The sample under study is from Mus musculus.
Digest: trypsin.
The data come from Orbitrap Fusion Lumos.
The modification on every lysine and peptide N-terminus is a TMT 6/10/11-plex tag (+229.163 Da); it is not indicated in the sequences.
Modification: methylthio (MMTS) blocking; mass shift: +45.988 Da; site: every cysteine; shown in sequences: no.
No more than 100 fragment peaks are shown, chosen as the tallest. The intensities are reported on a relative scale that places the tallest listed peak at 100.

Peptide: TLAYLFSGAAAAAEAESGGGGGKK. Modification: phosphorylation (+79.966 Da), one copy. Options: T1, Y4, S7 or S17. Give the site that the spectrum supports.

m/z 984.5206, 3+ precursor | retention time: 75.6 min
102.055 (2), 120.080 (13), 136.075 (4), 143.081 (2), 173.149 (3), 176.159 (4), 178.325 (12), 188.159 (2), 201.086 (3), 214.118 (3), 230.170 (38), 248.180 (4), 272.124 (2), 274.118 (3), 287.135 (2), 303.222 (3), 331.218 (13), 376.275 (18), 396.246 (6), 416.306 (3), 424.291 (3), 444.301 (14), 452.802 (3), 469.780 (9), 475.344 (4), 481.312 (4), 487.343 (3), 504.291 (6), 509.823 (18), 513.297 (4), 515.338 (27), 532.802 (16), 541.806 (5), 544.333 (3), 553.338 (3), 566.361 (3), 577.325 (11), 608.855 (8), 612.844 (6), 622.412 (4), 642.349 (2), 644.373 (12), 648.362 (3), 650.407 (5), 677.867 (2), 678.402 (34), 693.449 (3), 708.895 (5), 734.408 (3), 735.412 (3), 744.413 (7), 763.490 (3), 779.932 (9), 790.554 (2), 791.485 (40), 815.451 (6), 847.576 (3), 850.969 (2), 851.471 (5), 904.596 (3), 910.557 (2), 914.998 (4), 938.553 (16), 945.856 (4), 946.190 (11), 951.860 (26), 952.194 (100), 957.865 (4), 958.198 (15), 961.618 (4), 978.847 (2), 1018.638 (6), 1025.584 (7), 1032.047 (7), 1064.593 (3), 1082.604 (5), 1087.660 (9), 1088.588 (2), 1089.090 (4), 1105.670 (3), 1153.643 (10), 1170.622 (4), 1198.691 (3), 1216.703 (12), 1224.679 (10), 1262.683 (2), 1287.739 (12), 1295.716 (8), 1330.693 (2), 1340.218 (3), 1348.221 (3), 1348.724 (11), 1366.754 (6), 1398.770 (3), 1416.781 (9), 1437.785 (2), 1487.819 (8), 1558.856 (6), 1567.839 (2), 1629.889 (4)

The signal assigned to b9 at 1153.643, b10 at 1224.679 and b11 at 1295.716 is compatible with S17 and not with S7. Take b4 at 678.402, b5 at 791.485 and b6 at 938.553: this evidence fits S17 and not Y4. b3 at 515.338, b4 at 678.402 and b5 at 791.485 can be explained by S17 but not by T1. The site is S17: TLAYLFSGAAAAAEAES[+79.9663]GGGGGKK.

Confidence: confident
What each peak is: 791.485: b5, 230.170: intact tag, 678.402: b4, 515.338: b3, 951.860: precursor-H3PO4+++, 509.823: y7++, 376.275: y1, 938.553: b6, 444.301: b2, 120.080: immonium F, 331.218: b1, 1216.703: y9-H3PO4, 644.373: y10-H3PO4++, 1287.739: y10-H3PO4, 1224.679: b10, 1153.643: b9, 1087.660: y8-H3PO4, 779.932: y13-H3PO4++, 1416.781: y11-H3PO4, 608.855: y9-H3PO4++, 1487.819: y12-H3PO4, 1295.716: b11, 1025.584: b7, 744.413: y12-H3PO4++, 1032.047: y19-H3PO4++, 815.451: y14-H3PO4++, 1018.638: y7, 1558.856: y13-H3PO4, 1366.754: b12, 708.895: y11-H3PO4++, 1082.604: b8, 650.407: a4, 851.471: y15-H3PO4++ isotope, 136.075: immonium Y, 481.312: y6++, 1629.889: y14-H3PO4, 1089.090: y20-H3PO4++ isotope, 914.998: y17-H3PO4++, 961.618: y6, 487.343: a3, 1064.593: b8-H2O, 416.306: a2, 424.291: y4++, 214.118: internal AAA, 763.490: a5, 201.086: internal AE, 847.576: y4, 544.333: y8-H3PO4++, 904.596: y5, 303.222: a1, 452.802: y5++, 910.557: a6, 143.081: internal AA, 978.847: precursor-NH3+++, 850.969: y15-H3PO4++, 287.135: internal SGAA, 272.124: internal AAE, 1437.785: b13, 1088.588: y20-H3PO4++, 790.554: y3, 102.055: immonium E